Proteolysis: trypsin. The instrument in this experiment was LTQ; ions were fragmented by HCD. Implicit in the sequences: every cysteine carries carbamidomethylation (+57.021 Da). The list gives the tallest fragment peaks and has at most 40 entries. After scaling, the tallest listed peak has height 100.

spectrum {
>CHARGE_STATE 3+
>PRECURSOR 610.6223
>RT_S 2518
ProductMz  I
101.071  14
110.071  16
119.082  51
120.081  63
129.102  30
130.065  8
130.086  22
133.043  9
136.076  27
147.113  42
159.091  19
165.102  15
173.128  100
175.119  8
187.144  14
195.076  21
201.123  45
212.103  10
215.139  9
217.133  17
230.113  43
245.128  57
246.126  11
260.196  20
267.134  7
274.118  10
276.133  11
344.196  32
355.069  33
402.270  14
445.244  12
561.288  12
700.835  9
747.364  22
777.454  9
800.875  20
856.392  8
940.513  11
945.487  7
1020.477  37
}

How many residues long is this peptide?
Peptide length = 15 residues.

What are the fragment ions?
- y1 +K, 147.11
- y2 +I, 260.20
- y4 +AA, 402.27
- y7 +LFD, 777.45
- y8 +Y, 940.51
- y11²⁺ +CYH, 700.84
- y13²⁺ +AE, 800.88
- b2 +TQ, 230.11
- y1-H2O, 129.10
- y1-NH3, 130.09
- y14-NH3²⁺, 856.39
- b2-H2O, 212.10
- Imm-Q, 101.07
- Imm-H, 110.07
- Imm-F, 120.08
- Imm-C(cam), 133.04
- Imm-Y, 136.08

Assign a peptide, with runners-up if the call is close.
TQAECYHYLFDAAIK
Probability correct: 99%
Next best: -

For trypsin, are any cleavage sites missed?
No.

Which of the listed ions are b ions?
b2.

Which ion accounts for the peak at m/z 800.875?
For m/z 800.875, the assignment is y13²⁺: the last 13 residues (AECYHYLFDAAIK), charge 2+.